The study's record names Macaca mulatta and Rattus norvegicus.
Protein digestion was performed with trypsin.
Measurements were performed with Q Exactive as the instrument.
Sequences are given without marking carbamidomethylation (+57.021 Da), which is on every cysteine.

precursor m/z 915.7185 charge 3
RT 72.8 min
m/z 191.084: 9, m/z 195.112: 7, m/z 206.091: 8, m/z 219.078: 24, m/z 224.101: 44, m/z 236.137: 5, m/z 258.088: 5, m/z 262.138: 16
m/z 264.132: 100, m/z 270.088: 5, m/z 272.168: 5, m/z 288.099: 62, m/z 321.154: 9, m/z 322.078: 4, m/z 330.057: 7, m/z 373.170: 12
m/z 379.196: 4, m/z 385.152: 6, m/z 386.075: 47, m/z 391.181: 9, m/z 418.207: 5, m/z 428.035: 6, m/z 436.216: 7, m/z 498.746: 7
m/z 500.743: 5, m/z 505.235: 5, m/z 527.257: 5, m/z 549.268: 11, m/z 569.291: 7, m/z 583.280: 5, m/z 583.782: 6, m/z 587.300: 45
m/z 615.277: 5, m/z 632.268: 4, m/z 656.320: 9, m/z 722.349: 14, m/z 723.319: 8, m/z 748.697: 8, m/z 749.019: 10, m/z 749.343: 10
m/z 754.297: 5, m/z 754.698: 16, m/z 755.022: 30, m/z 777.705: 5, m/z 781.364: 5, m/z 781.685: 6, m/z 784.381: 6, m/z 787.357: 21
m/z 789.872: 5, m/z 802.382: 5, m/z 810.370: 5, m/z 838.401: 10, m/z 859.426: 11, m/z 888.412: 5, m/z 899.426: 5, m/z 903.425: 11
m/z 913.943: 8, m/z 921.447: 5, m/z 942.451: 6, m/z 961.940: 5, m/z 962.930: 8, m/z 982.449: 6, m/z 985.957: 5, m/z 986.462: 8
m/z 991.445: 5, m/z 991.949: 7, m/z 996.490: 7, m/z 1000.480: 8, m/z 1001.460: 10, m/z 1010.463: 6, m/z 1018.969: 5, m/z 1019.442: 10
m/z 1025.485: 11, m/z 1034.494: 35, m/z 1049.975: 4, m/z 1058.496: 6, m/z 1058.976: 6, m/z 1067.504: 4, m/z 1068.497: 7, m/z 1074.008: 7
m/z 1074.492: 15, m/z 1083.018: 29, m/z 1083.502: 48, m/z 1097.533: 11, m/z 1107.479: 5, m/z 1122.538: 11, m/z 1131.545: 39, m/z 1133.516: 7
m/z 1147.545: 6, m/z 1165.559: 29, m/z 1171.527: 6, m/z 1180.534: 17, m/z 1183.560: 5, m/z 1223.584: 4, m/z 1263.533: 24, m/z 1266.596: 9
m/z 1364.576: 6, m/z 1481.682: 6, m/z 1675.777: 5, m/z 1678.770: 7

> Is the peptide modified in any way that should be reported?
Yes, record oxidation on M1, phosphorylation on S3 and phosphorylation on S20.

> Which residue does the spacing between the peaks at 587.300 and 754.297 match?
The step is 166.997; serine (S) with phosphorylation has residue mass 166.998 and matches it.

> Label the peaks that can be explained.
y2 +DK 262.14, y3 +E 391.18, y5 +PV 587.30, y6 +S[Phospho] 754.30, y10 1263.53, y10++ 632.27, y11 +T 1364.58, y17++ 962.93, y18++ +G 991.45, y22++ 1180.53, y22+++ 787.36, b2 +M[Oxidation]A 219.08, b3 +S[Phospho] 386.08, y3-H2O 373.17, y5-H2O 569.29, y6-H3PO4 656.32, y7-H3PO4 784.38, y8-H3PO4 921.45, y9-H3PO4 1068.50, y10-H3PO4 1165.56, y10-H3PO4++ 583.28, y11-H3PO4 1266.60, y17-H3PO4++ 913.94, y18-H3PO4++ 942.45, y19-H3PO4++ 985.96, y20-H3PO4++ 1034.49, y21-H3PO4++ 1083.02, y22-H3PO4++ 1131.55, y22-H2O++ 1171.53, b3-H3PO4 288.10, b3-CH4SO 322.08, b4-H3PO4 385.15, b16-H3PO4 1481.68, a2 191.08, int(PP) 195.11, int(PPPS) 379.20, int(PPPSG) 436.22, y10-H3PO4++ isotope 583.78, y19-H3PO4++ isotope 986.46, y18++ isotope 991.95

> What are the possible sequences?
M[Oxidation]AS[Phospho]PPPSGPPSAAHTPFHQS[Phospho]PVEDK (0.99)